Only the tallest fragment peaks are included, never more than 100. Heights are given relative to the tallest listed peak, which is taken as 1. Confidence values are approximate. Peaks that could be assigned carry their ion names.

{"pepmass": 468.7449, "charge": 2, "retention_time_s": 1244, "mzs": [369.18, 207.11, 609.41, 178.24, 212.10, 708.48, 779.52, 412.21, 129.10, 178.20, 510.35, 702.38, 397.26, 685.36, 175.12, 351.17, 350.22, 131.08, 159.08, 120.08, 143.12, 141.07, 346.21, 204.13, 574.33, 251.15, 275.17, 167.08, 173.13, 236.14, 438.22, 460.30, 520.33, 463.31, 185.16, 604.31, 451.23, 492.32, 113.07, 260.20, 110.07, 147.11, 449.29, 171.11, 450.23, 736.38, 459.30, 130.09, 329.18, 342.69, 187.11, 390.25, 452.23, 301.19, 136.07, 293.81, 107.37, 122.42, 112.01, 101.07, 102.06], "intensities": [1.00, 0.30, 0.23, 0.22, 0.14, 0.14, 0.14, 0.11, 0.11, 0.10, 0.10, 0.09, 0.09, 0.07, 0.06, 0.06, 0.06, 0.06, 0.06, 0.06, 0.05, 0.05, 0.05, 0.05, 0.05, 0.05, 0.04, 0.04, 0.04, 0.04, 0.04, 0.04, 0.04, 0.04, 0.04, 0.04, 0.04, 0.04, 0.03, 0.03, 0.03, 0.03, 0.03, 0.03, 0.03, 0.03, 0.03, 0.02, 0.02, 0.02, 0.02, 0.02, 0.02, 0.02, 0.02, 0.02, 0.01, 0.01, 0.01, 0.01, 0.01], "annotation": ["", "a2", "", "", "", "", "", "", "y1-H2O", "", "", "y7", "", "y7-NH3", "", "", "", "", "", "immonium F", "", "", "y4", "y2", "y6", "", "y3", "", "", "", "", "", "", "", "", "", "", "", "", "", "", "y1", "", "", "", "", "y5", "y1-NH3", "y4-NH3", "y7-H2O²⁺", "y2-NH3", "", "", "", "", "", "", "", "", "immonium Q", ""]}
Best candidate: SFQDLAAGK
Probability correct: 99%
PTMs: none
Formula: C41H65N11O14
Precursor mass error: +4.3 ppm
Explained intensity: 22%
Bond coverage: 7 of 8
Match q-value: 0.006
Source protein: Uncharacterized protein (I4F81_011762, A0ACC3CG76)
Stretches of unproven order: S1-F2
Probable second peptide in the scan: GTAVVLHLK, charge 2, m/z 469.30; its peaks: b2 159.08, y2 260.20, y3 397.26, y4 510.35, y5 609.41, y6 708.48, y7 779.52

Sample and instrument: organism=Pyropia haitanensis. The sample: material: thalli; treatment: hydrated (control). The protease used was trypsin. The fragmentation method was HCD, and the measurements were made on Orbitrap Fusion Lumos.